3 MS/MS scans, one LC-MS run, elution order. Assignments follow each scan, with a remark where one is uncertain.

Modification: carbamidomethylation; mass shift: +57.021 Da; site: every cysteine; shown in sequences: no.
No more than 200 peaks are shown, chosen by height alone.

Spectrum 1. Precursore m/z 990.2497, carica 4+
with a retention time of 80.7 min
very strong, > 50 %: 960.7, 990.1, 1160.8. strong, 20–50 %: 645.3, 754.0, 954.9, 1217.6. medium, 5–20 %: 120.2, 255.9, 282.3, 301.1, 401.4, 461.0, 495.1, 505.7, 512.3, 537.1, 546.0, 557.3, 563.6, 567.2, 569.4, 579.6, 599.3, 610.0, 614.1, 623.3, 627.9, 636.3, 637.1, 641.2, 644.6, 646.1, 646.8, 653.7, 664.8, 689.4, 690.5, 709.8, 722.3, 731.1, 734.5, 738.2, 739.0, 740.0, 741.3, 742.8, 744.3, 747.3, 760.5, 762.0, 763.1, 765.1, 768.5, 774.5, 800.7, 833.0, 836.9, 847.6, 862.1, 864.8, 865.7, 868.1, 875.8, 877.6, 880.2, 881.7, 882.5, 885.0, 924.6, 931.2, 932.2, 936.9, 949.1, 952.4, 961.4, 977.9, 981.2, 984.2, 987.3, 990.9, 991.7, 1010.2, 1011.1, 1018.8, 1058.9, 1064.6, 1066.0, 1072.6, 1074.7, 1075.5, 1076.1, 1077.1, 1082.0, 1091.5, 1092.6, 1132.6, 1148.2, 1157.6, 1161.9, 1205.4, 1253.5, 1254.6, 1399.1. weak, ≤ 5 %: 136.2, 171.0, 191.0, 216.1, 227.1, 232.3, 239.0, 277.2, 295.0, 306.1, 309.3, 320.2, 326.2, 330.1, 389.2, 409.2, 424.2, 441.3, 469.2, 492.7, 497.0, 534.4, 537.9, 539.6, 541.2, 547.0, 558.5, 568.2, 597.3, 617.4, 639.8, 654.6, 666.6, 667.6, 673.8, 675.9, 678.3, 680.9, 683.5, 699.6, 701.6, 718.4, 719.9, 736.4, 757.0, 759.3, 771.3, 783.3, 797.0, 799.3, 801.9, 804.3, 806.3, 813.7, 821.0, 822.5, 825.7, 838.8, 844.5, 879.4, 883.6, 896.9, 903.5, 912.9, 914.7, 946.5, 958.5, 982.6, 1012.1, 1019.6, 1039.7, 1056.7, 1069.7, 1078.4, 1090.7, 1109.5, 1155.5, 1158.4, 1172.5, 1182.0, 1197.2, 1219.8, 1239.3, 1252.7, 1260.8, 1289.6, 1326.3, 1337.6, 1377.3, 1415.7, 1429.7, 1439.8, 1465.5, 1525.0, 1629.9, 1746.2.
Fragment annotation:
mz,ion
1253.5,y11
1439.8,y12
960.7,y17²⁺
1132.6,y20²⁺
1160.8,y21²⁺
774.5,y21³⁺
1217.6,y22²⁺
885.0,y24³⁺
295.0,b2
646.1,b5
880.2,b7
1091.5,b9
1205.4,b10
653.7,b11²⁺
754.0,b13-H2O²⁺
1076.1,y19²⁺ or y29³⁺
1254.6,y11 iso1
Putative peptide: MYIHTSFPNNTFALGLDDPGTILWQDKPKQN[Deamidated]PAAR
Reliability: moderate, 65%
Other contenders: MYIHTSFPNNTFALGLDDPGTILWQDKPKQ[Deamidated]NPAAR [very low, 20%]; none of these [very low, 15%]

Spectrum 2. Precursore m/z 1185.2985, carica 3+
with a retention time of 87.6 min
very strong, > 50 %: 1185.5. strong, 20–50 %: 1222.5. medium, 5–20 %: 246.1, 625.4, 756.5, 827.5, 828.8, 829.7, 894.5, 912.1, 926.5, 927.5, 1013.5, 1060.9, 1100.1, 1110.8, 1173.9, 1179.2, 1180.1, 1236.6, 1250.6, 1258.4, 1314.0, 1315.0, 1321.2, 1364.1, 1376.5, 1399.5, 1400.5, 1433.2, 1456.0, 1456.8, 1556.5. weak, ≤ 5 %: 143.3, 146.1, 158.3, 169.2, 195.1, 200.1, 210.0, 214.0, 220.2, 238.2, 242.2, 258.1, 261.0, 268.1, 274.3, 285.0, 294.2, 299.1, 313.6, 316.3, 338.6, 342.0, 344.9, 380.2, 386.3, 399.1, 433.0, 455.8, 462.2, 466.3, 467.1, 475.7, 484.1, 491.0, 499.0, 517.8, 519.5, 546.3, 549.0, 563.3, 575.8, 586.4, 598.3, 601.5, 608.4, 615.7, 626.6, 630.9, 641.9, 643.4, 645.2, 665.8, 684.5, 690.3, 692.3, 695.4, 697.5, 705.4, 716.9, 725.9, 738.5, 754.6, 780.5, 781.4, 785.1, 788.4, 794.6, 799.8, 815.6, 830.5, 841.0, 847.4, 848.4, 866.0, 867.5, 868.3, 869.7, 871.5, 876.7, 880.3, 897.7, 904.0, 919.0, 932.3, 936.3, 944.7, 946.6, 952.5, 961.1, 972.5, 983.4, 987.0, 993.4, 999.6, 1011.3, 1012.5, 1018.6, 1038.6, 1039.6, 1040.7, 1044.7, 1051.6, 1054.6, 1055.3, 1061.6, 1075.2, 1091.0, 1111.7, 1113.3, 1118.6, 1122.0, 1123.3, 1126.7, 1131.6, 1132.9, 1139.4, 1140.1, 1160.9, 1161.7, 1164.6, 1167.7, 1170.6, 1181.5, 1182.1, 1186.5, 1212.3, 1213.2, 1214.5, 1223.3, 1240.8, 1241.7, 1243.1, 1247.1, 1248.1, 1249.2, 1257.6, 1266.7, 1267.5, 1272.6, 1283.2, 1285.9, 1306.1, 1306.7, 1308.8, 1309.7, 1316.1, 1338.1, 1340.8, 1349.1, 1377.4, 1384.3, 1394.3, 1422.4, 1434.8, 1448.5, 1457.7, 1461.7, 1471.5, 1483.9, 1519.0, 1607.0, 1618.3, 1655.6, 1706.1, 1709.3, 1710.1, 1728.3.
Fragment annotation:
mz,ion
246.1,y2
788.4,y7
1060.9,y18²⁺
1173.9,y20²⁺
1222.5,y21²⁺
1258.4,y22²⁺
1315.0,y23²⁺
1399.5,y25²⁺
1556.5,y28²⁺
1607.0,y29²⁺
195.1,b2
643.4,b6
756.5,b7
827.5,b8
926.5,b9
1039.6,b10
1110.8,b11
1434.8,b14
1123.3,b21²⁺
1433.2,b26²⁺
1483.9,b27²⁺
1179.2,precursor-H2O³⁺
927.5,b9 iso1
1111.7,b11 iso1
Putative peptide: HGFTSLLAVIAPNLPCKPNTLMFN[Deamidated]KVTINDAR
Reliability: low, 60%
Other contenders: HGFTSLLAVIAPNLPCKPNTLMFNKVTIN[Deamidated]DAR [very low, 15%]; HGFTSLLAVIAPNLPCKPN[Deamidated]TLMFNKVTINDAR [very low, 15%]; none of these [very low, 10%]

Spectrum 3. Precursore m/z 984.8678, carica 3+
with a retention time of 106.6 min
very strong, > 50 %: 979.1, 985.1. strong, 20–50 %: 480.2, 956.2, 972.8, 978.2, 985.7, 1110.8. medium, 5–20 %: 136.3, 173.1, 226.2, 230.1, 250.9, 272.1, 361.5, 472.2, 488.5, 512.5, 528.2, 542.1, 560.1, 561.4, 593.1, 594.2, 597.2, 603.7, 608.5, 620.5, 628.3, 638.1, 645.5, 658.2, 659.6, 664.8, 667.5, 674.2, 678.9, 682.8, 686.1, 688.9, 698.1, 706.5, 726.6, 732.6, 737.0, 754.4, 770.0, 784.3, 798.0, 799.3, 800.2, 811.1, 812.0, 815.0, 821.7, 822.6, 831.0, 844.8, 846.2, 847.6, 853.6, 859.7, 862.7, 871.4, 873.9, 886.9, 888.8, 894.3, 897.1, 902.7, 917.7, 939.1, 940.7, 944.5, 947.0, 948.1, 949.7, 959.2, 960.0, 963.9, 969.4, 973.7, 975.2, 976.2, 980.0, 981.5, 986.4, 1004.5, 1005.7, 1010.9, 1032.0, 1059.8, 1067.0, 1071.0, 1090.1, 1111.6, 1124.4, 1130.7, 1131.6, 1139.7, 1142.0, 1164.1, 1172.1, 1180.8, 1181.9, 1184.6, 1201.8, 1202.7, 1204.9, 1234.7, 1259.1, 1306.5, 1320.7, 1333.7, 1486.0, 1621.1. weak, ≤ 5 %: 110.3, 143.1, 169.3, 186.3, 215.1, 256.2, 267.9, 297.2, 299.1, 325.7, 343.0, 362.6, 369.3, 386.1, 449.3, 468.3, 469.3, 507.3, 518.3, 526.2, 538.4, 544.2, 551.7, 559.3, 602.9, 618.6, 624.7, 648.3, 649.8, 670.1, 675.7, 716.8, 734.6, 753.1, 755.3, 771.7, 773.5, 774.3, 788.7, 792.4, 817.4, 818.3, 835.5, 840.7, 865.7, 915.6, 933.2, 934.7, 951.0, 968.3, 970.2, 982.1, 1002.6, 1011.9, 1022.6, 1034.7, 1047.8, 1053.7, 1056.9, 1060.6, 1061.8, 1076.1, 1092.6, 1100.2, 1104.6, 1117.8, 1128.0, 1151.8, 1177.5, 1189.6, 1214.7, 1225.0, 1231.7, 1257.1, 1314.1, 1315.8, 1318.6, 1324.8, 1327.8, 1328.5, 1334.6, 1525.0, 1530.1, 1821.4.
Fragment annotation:
mz,ion
561.4,y5
648.3,y6
1059.8,y10
1130.7,y11
1201.8,y12
726.6,y14²⁺
1067.0,y21²⁺
1124.4,y22²⁺
1180.8,y23²⁺
230.1,b2
480.2,b4
706.5,b6
934.7,b8
1005.7,b9
1234.7,b11
1333.7,b12
667.5,b12²⁺
1004.5,b19²⁺
1320.7,y13-H2O
1315.8,b12-H2O
979.1,precursor-H2O³⁺
110.3,immonium H
1060.6,y10 iso1
1131.6,y11 iso1
1202.7,y12 iso1
1334.6,b12 iso1
Putative peptide: N[Deamidated]NIHIIDLAQTVPALHAALQAVSDTVAR
Reliability: very low, 15%
Other contenders: NN[Deamidated]IHIIDLAQTVPALHAALQAVSDTVAR [very low, 15%]; none of these [moderate, 70%]

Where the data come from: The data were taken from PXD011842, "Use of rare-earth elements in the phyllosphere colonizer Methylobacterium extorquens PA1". Species of origin: Methylorubrum extorquens PA1. Sample conditions: strain: PA1; material: bacterial cells. The proteins underwent trypsin digestion. Which instrument and fragmentation? Orbitrap Fusion and HCD. Expect fragment mass errors of up to 0.5 m/z.